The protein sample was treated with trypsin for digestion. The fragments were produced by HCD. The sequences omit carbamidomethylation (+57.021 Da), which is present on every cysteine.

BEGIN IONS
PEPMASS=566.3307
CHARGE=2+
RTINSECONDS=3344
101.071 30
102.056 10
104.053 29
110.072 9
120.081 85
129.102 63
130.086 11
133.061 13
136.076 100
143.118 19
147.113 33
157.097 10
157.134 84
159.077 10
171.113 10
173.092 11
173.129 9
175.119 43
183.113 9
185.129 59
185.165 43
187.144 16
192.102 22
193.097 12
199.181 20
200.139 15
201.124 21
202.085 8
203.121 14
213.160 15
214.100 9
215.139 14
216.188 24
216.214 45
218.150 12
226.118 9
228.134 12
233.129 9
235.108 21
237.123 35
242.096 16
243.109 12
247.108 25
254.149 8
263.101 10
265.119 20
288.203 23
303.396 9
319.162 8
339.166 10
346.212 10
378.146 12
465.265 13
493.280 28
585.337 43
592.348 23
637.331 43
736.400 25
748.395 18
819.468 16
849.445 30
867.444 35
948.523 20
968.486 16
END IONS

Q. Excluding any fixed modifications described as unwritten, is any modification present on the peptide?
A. No, there is none to report.

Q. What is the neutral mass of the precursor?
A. The m/z less the proton mass (1.00728), all multiplied by 2, is 1130.647 Da.

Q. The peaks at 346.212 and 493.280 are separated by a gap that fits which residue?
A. A difference of 147.068 is observed; it matches phenylalanine (F), residue mass 147.068.

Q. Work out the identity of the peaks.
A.
147.113  y1
218.150  y2
346.212  y3
493.280  y4
592.348  y5
819.468  y7
185.129  b2
129.102  y1-H2O
130.086  y1-NH3
200.139  y2-H2O
201.124  y2-NH3
157.134  a2
101.071  imm Q
120.081  imm F

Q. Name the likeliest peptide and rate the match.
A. AIQNIVFQAK, 99%

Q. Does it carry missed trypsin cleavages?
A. No site was missed.

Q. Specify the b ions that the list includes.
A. b2.

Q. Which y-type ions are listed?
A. y1, y2, y3, y4, y5 and y7.